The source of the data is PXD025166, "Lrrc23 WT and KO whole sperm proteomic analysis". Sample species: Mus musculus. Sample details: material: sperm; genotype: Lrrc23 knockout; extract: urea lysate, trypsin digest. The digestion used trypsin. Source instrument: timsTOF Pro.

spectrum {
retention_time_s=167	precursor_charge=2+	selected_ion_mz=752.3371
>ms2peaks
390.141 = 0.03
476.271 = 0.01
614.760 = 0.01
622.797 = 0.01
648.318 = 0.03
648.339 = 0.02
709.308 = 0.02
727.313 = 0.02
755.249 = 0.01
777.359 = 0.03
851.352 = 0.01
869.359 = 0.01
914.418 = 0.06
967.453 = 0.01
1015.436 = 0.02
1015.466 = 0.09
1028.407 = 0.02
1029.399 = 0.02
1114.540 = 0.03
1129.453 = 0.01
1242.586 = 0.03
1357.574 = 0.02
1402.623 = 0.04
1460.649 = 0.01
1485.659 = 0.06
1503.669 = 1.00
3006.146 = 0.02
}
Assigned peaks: 476.271 = y4; 648.318 = y6; 777.359 = y7; 914.418 = y8; 1015.466 = y9; 1114.540 = y10; 1242.586 = y11; 1402.623 = y12; 390.141 = b3; 727.313 = b6; 1028.407 = b9; 1129.453 = b10; 614.760 = b11^2; 1357.574 = b12; 709.308 = b6-H2O; 1503.669 = precursor
Leading candidate: TC(+57.02)QVTHEGDTVEK 99%
Chemical formula: C60H98N18O25S | Precursor mass error: -5.0 ppm | Explained intensity: 88% | Bonds covered: 11 of 12 | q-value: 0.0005 | Observed mass: 1502.660 Da | Residues whose order the peaks leave open: G8-D9